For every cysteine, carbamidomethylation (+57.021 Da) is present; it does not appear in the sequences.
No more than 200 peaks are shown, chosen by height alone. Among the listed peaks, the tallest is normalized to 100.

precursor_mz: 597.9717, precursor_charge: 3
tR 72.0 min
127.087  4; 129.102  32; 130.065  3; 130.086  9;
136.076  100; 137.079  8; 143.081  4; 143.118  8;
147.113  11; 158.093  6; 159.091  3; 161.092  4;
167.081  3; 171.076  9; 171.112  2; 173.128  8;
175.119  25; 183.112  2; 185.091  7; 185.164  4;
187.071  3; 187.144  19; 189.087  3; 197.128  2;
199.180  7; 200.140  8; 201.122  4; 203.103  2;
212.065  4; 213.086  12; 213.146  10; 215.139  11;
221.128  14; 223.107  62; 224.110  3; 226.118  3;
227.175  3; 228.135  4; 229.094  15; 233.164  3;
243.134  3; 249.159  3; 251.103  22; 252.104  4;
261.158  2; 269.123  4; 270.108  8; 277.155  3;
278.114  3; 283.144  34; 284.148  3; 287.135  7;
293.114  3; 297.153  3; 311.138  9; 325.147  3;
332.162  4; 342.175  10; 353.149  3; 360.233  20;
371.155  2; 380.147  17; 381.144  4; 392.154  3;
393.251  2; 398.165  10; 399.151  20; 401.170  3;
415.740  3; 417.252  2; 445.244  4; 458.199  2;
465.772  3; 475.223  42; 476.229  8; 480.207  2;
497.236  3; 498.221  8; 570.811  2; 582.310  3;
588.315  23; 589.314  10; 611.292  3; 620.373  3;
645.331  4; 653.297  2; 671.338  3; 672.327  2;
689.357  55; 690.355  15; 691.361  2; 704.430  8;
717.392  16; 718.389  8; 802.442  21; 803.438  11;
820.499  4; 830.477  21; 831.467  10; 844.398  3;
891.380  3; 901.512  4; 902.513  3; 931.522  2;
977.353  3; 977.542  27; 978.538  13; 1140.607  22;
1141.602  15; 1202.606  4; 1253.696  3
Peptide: FYNNLYFLELDKGR - 0.90
Mods: none
Elemental formula: C85H122N20O23
Backbone bonds with an ion: 8 of 13
Organism: Dreissena polymorpha
Peak annotations: 136.076 is immonium Y | 283.144 is a2 | 977.542 is y8 | 175.119 is y1 | 1140.607 is y9 | 830.477 is y7 | 360.233 is y3 | 717.392 is y6 | 1141.602 is y9 13C | 978.538 is y8 13C | 342.175 is internal NNL | 311.138 is b2 | 137.079 is immonium Y 13C | 718.389 is y6 13C | 158.093 is y1-17 | 415.740 is y7^2+ | 284.148 is a2 13C | 1253.696 is y10 | 392.154 is internal YNN | 570.811 is y9^2+

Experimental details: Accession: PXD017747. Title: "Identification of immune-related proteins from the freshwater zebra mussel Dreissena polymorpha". Organism of origin: Dreissena polymorpha. Peptides were produced with trypsin as the protease. Note that the instrument was Q Exactive HF.